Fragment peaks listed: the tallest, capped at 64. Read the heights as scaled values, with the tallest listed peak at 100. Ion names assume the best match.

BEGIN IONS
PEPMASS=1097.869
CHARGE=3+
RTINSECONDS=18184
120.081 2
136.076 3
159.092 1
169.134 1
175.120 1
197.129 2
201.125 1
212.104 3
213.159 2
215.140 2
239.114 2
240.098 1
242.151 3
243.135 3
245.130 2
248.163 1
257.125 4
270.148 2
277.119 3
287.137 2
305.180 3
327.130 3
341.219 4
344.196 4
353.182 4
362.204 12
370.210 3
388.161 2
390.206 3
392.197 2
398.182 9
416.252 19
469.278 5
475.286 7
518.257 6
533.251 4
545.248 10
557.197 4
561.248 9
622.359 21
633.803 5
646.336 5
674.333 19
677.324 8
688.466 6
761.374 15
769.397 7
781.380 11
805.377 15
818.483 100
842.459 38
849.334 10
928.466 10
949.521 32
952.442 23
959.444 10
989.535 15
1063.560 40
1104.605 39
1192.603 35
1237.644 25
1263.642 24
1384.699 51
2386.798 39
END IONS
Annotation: 248.16: y2 +TK, 305.18: y3 +G, 362.20: y4 +G, 475.29: y5 +L, 622.36: y6 +F, 818.48: y8 +PV, 949.52: y9 +M, 1063.56: y10 +N, 1192.60: y11 +E, 1263.64: y12 +A, 243.14: b2 +LE, 390.21: b3 +F, 677.32: b6 +ESA, 805.38: b7 +Q, 952.44: b8 +F, 344.20: y4-H2O, 781.38: y15-H2O++, 215.14: a2, 169.13: internal PV-CO, 197.13: internal PV, 201.13: internal IS, 212.10: internal PN, 245.13: internal FP, 277.12: internal EF, 287.14: internal SAQ, 398.18: internal PNW, 561.25: internal PNWY, 674.33: internal PNWYI, 120.08: immonium F, 136.08: immonium Y, 159.09: immonium W
Peptide matches:
* LEFESAQFPNWYISTSQAENMPVFLGGTK (99%)
Modified residues: none | Chemical formula: C151H219N35O46S | Calculated monoisotopic mass: 3290.5594 Da | Explained intensity: 53% | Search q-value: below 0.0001 | Source protein: Interleukin-1 beta (IL1B, P01584) | Taxon: Homo sapiens | Stretches of unproven order: L1-E2, E4-A6, P9-Q17, P22-V23, T28-K29

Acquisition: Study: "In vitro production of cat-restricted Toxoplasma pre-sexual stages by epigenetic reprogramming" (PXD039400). Organisms in this study: Homo sapiens and Toxoplasma gondii RH. The sample: strain: RH AP2XII-1 mAID / AP2XI-2 mAID; material: infected human foreskin fibroblast cells; genotype: AP2XII-1 and AP2XI-2 conditional double knockdown (auxin-inducible degron); treatment: indole-3-acetic acid (AP2 depletion); time: 48 h; medium: DMEM with 10% fetal bovine serum. The sample was digested using trypsin. Acquisition instrument: Q Exactive HF.